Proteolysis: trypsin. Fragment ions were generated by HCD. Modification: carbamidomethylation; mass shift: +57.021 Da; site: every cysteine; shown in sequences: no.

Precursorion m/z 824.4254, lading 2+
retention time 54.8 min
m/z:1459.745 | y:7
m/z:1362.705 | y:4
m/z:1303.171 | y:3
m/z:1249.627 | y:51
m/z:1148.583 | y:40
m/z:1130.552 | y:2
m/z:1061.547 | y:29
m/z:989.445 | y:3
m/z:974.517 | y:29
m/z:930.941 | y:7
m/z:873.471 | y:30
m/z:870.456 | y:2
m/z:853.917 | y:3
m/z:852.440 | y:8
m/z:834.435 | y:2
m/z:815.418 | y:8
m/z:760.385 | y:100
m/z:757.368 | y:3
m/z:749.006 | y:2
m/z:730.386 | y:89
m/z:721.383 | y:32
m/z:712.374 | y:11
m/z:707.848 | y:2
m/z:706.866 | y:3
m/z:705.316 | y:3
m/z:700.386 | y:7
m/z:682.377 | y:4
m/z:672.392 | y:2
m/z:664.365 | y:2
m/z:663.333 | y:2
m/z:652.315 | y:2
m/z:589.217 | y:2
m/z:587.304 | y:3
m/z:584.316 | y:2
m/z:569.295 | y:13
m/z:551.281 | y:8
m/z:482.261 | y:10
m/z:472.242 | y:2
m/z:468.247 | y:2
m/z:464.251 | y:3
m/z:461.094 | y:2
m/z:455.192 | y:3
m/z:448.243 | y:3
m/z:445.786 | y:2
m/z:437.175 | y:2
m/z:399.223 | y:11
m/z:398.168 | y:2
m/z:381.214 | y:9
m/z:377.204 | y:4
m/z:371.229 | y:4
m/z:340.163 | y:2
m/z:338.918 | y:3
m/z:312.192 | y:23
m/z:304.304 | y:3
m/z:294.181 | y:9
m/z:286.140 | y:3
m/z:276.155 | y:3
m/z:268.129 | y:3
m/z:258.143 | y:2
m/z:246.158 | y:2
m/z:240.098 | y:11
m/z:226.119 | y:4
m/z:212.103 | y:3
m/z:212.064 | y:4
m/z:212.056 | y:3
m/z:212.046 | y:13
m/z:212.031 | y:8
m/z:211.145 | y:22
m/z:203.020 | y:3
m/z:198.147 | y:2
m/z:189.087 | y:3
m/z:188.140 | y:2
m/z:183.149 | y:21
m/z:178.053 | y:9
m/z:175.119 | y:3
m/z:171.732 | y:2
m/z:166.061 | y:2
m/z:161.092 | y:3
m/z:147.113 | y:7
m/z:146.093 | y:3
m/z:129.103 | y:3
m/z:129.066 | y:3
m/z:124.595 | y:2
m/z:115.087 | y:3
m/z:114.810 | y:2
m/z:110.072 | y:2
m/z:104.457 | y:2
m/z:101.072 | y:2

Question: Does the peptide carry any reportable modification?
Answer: No, none.

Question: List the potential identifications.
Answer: STPLTSSTLPSQATEK
Estimated confidence: almost certain, 99%

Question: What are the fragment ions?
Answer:
- 101.072: Q immonium
- 129.103: y1-H2O
- 147.113: y1
- 161.092: a2
- 183.149: int. PL-CO
- 189.087: b2
- 211.145: int. PL
- 258.143: a3
- 268.129: b3-H2O
- 276.155: y2
- 286.140: b3
- 294.181: int. TPL-H2O
- 312.192: int. TPL
- 371.229: a4
- 377.204: y3
- 381.214: b4-H2O
- 399.223: b4
- 448.243: y4
- 482.261: b5-H2O
- 569.295: b6-H2O
- 587.304: b6
- 663.333: y6
- 721.383: y14-H2O++
- 730.386: y14++
- 757.368: b8-H2O
- 760.385: y7
- 815.418: parent-H2O++
- 870.456: b9-H2O
- 873.471: y8
- 974.517: y9
- 1061.547: y10
- 1148.583: y11
- 1249.627: y12
- 1362.705: y13

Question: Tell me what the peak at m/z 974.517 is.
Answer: What appears at m/z 974.517 is y9, namely the last 9 residues (TLPSQATEK), charge 1+.

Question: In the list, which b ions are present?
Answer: b2, b3, b4 and b6.

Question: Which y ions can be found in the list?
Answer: y1, y2, y3, y4, y6, y7, y8, y9, y10, y11, y12, y13 and y14.